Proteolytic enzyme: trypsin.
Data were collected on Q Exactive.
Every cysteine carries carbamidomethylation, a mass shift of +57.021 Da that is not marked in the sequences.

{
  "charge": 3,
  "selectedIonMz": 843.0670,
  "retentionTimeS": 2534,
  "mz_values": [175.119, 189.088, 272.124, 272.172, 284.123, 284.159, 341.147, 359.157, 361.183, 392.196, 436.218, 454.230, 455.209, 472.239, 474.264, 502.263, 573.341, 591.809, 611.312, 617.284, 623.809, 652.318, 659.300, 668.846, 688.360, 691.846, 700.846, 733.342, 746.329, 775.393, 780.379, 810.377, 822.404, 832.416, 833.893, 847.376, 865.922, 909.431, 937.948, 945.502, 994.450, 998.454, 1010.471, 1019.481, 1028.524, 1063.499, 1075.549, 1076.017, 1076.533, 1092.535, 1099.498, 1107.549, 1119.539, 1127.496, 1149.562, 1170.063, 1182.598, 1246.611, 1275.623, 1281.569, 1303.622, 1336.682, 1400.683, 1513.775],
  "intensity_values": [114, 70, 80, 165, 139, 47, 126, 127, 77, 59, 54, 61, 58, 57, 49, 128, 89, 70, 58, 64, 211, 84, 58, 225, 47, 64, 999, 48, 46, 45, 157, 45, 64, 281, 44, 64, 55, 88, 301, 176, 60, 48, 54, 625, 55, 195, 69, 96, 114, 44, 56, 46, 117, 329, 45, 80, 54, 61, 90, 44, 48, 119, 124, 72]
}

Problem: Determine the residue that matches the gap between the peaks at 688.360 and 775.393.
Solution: The residue mass of serine (S) is 87.032, which matches the gap of 87.033.

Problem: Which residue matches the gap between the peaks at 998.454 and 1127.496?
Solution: Gap: 129.042 | Match: glutamate (E) | Residue mass: 129.043

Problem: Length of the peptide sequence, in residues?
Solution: Residues: 25.

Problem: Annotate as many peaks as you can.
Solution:
y1: 175.119
y3: 361.183
y4: 474.264
y5: 573.341
y6: 688.360
y7: 775.393
y8: 832.416
y9: 945.502
y10: 1092.535
y11: 1149.562
y12: 1246.611
y12++: 623.809
y13: 1303.622
y13++: 652.318
y14: 1400.683
y14++: 700.846
b4: 455.209
b6: 659.300
b10: 998.454
b11: 1127.496
b13: 1281.569
y12-CH4SO++: 591.809
y14-CH4SO: 1336.682
y14-CH4SO++: 668.846
y14-H2O++: 691.846
y17-NH3++: 833.893
b8-CH4SO: 780.379
b11-CH4SO: 1063.499
a11: 1099.498
internal PGE: 284.123
internal GEPG: 341.147
internal GSDV: 359.157

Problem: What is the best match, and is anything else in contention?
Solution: AM[+15.9949]VHGFGQPGEPGPGM[+15.9949]LGSDVIGER (prob. 90%)
Further peaks fit a co-eluting peptide: STTSIYGSSPRDPALFTEDTEPR (3+), giving b2 189.088, y2 272.172, y4 502.263, y6 746.329, y7 847.376, y8 994.450, y11 1275.623